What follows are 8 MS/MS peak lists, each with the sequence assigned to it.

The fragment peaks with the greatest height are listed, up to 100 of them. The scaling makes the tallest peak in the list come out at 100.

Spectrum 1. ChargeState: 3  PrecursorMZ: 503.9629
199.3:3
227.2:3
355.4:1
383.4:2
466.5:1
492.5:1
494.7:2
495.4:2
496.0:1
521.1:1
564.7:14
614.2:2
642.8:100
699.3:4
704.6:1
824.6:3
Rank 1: IIGVSVDANGKPALR [0.90]
Interpreted peaks:
* 199.3 = a(2)
* 227.2 = b(2)
* 564.7 = y(11)²⁺
* 614.2 = y(12)²⁺
* 642.8 = y(13)²⁺
* 699.3 = y(14)²⁺

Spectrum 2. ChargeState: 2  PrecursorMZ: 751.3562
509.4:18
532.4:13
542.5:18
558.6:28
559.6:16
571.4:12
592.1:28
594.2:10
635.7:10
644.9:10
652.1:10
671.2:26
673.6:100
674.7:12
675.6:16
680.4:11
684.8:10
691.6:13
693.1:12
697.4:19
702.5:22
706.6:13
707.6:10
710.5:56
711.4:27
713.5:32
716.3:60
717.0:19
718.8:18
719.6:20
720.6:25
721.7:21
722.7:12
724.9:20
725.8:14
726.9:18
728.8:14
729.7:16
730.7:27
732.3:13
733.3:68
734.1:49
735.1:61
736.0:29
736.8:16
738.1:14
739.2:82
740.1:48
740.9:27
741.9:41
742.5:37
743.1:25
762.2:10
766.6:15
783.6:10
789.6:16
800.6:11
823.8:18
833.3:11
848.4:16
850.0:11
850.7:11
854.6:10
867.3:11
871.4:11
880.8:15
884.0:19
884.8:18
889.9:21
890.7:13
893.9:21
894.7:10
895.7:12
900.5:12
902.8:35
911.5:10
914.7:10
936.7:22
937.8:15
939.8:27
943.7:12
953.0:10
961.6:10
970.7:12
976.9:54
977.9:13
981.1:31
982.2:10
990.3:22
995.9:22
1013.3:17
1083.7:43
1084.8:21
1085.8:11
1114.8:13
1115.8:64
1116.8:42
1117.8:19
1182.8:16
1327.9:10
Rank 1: GVYVM[Oxidation]M[Oxidation]SGLDLER [0.99]
Interpreted peaks:
* 532.4 = y(4)
* 673.6 = y(11)²⁺
* 702.5 = y(6)
* 713.5 = b(6)
* 742.5 = parent-H2O²⁺
* 1083.7 = y(9)
* 1084.8 = y(9)+i

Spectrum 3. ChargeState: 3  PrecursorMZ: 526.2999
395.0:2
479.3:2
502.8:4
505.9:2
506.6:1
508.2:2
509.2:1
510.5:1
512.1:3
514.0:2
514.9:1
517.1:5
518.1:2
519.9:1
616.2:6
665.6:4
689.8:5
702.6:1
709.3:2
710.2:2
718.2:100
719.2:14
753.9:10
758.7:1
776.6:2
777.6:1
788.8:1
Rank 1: AAGFNLVQSFGPLKK [0.90]
Interpreted peaks:
* 718.2 = y(13)²⁺
* 753.9 = y(14)²⁺

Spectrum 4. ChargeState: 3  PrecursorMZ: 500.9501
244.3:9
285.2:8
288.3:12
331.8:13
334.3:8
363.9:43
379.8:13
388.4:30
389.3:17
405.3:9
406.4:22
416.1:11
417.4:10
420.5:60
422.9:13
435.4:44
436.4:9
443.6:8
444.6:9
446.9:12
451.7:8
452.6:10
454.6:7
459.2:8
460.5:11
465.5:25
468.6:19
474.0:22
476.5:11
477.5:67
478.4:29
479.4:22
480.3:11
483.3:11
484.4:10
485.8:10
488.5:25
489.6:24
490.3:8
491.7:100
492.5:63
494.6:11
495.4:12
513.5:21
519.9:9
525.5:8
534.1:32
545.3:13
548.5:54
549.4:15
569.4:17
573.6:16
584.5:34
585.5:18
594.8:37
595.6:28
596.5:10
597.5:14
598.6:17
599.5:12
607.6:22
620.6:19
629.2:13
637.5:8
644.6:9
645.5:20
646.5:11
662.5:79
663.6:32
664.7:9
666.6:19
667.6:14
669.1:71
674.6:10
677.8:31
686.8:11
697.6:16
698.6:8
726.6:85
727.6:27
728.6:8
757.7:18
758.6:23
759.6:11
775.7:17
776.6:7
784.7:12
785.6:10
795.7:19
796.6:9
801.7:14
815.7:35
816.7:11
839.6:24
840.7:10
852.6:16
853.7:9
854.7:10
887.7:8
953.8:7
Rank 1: FPRPVELNLM[Oxidation]LR [0.99]
Interpreted peaks:
* 288.3 = y(2)
* 363.9 = b(6)²⁺
* 388.4 = y(6)²⁺
* 420.5 = b(7)²⁺
* 435.4 = y(3)
* 436.4 = y(3)+i
* 477.5 = b(8)²⁺
* 534.1 = b(9)²⁺
* 548.5 = y(4)
* 549.4 = y(4)+i
* 597.5 = b(5)
* 607.6 = b(10)²⁺
* 629.2 = y(10)²⁺
* 645.5 = y(5)-NH3
* 646.5 = y(5)-NH3+i
* 662.5 = y(5)
* 663.6 = y(5)+i
* 677.8 = y(11)²⁺
* 726.6 = b(6)
* 727.6 = b(6)+i
* 839.6 = b(7)
* 840.7 = b(7)+i
* 953.8 = b(8)

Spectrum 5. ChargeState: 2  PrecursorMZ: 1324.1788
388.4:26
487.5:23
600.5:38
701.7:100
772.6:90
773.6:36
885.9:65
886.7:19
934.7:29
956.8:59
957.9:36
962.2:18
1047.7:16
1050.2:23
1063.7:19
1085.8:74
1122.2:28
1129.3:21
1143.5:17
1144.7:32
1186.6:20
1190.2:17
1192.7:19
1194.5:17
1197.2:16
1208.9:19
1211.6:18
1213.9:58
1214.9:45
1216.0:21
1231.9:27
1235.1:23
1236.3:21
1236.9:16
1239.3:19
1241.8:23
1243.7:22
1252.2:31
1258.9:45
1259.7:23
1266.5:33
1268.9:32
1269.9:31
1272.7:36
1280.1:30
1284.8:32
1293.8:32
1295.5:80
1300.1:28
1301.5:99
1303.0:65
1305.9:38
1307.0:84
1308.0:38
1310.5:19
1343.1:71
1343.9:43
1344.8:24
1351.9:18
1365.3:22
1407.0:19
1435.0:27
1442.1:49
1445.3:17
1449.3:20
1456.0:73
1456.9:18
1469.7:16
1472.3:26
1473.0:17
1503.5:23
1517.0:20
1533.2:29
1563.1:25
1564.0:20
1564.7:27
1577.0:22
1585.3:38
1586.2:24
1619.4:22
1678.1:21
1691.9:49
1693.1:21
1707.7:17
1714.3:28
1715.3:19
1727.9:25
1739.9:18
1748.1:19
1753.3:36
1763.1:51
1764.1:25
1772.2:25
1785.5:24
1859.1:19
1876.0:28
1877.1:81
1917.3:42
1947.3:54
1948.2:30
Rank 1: GGYPLMIMAEEIEQEALATLVVNR [0.99]
Interpreted peaks:
* 388.4 = y(3)
* 487.5 = y(4)
* 600.5 = y(5)
* 701.7 = y(6)
* 772.6 = y(7)
* 773.6 = y(7)+i
* 885.9 = y(8)
* 886.7 = y(8)+i
* 934.7 = b(9)
* 956.8 = y(9)
* 957.9 = y(9)+i
* 1063.7 = b(10)
* 1085.8 = y(10)
* 1192.7 = b(11)
* 1213.9 = y(11)
* 1214.9 = y(11)+i
* 1305.9 = b(12)
* 1343.1 = y(12)
* 1343.9 = y(12)+i
* 1435.0 = b(13)
* 1456.0 = y(13)
* 1456.9 = y(13)+i
* 1563.1 = b(14)
* 1564.0 = b(14)+i
* 1585.3 = y(14)
* 1586.2 = y(14)+i
* 1691.9 = b(15)
* 1693.1 = b(15)+i
* 1714.3 = y(15)
* 1715.3 = y(15)+i
* 1763.1 = b(16)
* 1764.1 = b(16)+i
* 1859.1 = b(17)-NH3
* 1876.0 = b(17)
* 1947.3 = b(18)
* 1948.2 = b(18)+i

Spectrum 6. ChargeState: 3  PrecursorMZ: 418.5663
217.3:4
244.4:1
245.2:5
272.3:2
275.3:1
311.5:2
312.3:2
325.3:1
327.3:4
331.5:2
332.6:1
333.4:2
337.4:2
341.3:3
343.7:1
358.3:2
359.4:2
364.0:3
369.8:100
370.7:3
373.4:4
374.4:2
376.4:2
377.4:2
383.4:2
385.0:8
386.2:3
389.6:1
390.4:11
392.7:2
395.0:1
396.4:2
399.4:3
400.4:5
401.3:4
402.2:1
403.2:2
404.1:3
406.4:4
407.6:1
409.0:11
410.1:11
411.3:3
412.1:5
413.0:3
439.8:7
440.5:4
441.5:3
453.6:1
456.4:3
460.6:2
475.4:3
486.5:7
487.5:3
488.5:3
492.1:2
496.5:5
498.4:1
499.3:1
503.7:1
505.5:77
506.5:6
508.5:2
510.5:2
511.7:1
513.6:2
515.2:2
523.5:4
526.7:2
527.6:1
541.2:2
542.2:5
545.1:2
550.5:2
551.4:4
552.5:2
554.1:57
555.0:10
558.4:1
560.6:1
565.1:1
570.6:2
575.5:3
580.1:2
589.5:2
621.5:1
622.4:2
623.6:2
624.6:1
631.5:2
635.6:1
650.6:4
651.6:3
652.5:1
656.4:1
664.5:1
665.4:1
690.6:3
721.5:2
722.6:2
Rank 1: FPMVGVHLTPR [0.99]
Interpreted peaks:
* 217.3 = a(2)
* 245.2 = b(2)
* 369.8 = y(10)³⁺
* 373.4 = y(3)
* 374.4 = y(3)+i
* 385.0 = b(7)²⁺
* 390.4 = y(7)²⁺
* 475.4 = b(4)
* 486.5 = y(4)
* 505.5 = y(9)²⁺
* 554.1 = y(10)²⁺
* 623.6 = y(5)
* 631.5 = b(6)
* 722.6 = y(6)

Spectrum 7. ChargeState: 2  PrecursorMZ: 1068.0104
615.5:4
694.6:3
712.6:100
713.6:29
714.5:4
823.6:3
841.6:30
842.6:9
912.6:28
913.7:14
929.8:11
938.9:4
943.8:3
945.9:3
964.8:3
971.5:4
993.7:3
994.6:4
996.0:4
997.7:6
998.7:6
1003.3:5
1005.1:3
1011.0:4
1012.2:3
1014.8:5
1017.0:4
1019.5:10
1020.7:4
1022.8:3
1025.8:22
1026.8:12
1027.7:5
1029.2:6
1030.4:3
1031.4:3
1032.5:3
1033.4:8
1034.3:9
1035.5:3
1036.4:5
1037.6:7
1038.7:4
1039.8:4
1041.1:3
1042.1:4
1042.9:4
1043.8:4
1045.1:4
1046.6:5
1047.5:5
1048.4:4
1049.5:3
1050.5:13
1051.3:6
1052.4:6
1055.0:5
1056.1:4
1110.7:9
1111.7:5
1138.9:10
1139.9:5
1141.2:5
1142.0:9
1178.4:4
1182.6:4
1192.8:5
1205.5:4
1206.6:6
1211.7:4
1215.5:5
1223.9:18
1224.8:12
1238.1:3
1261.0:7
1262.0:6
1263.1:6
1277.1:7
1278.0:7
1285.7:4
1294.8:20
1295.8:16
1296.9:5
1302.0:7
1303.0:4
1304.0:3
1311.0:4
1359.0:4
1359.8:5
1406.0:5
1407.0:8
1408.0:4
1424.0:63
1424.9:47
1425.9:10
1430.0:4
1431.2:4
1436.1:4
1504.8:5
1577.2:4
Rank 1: WDQEFQYLLAEPPVEDR [0.99]
Interpreted peaks:
* 615.5 = y(5)
* 694.6 = y(6)-H2O
* 712.6 = y(6)
* 713.6 = y(6)+i
* 823.6 = y(7)-H2O
* 841.6 = y(7)
* 842.6 = y(7)+i
* 912.6 = y(8)
* 913.7 = y(8)+i
* 997.7 = b(7)
* 1025.8 = y(9)
* 1026.8 = y(9)+i
* 1110.7 = b(8)
* 1111.7 = b(8)+i
* 1138.9 = y(10)
* 1139.9 = y(10)+i
* 1223.9 = b(9)
* 1224.8 = b(9)+i
* 1294.8 = b(10)
* 1295.8 = b(10)+i
* 1407.0 = b(11)-NH3
* 1408.0 = b(11)-NH3+i
* 1424.0 = b(11)
* 1424.9 = b(11)+i
* 1430.0 = y(12)
* 1431.2 = y(12)+i

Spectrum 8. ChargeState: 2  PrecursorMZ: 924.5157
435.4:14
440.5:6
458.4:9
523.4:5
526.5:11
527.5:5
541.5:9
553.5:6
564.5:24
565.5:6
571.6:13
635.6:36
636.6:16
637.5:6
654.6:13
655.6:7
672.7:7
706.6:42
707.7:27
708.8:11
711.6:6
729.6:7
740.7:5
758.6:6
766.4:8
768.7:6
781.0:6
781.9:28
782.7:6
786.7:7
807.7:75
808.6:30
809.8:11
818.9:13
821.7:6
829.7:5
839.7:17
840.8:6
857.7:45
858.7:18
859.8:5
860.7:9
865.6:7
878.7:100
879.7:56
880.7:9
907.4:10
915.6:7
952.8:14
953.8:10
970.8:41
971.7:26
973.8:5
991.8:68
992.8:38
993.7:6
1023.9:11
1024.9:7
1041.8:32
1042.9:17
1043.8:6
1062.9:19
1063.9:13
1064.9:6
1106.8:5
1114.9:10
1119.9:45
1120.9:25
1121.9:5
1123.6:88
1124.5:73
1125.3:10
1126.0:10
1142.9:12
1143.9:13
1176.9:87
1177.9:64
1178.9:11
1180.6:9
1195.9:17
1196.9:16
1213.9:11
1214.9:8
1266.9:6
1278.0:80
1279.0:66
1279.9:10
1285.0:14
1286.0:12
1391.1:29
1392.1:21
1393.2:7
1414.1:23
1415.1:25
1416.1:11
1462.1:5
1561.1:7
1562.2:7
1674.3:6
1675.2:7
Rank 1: VISSAITGGAIATAAEFLR [0.99]
Interpreted peaks:
* 435.4 = y(3)
* 440.5 = b(5)-H2O
* 458.4 = b(5)
* 553.5 = b(6)-H2O
* 564.5 = y(4)
* 565.5 = y(4)+i
* 571.6 = b(6)
* 635.6 = y(5)
* 636.6 = y(5)+i
* 654.6 = b(7)-H2O
* 655.6 = b(7)-H2O+i
* 672.7 = b(7)
* 706.6 = y(6)
* 711.6 = b(8)-H2O
* 729.6 = b(8)
* 758.6 = a(9)
* 768.7 = b(9)-H2O
* 786.7 = b(9)
* 807.7 = y(7)
* 808.6 = y(7)+i
* 818.9 = y(17)²⁺
* 829.7 = a(10)
* 839.7 = b(10)-H2O
* 840.8 = b(10)-H2O+i
* 857.7 = b(10)
* 858.7 = b(10)+i
* 860.7 = y(8)-H2O
* 878.7 = y(8)
* 879.7 = y(8)+i
* 952.8 = b(11)-H2O
* 953.8 = b(11)-H2O+i
* 970.8 = b(11)
* 971.7 = b(11)+i
* 973.8 = y(9)-H2O
* 991.8 = y(9)
* 992.8 = y(9)+i
* 1023.9 = b(12)-H2O
* 1024.9 = b(12)-H2O+i
* 1041.8 = b(12)
* 1042.9 = b(12)+i
* 1062.9 = y(10)
* 1063.9 = y(10)+i
* 1114.9 = a(13)
* 1119.9 = y(11)
* 1120.9 = y(11)+i
* 1142.9 = b(13)
* 1176.9 = y(12)
* 1177.9 = y(12)+i
* 1195.9 = b(14)-H2O
* 1196.9 = b(14)-H2O+i
* 1213.9 = b(14)
* 1214.9 = b(14)+i
* 1266.9 = b(15)-H2O
* 1278.0 = y(13)
* 1279.0 = y(13)+i
* 1285.0 = b(15)
* 1286.0 = b(15)+i
* 1391.1 = y(14)
* 1392.1 = y(14)+i
* 1414.1 = b(16)
* 1415.1 = b(16)+i
* 1462.1 = y(15)
* 1561.1 = b(17)
* 1562.2 = b(17)+i

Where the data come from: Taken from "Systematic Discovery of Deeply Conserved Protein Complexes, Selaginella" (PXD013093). Organism(s): Selaginella moellendorffii. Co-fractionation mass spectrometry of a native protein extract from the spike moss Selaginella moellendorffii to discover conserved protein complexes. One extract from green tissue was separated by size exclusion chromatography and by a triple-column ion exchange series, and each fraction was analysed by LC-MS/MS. Sample details: run type: fraction series; material: green tissue; extract: native protein extract, size exclusion chromatography; fraction: SEC fraction 20. The protein sample was treated with trypsin for digestion. Analysis was carried out on Orbitrap Fusion Lumos. Fragment tolerance: 0.5 m/z.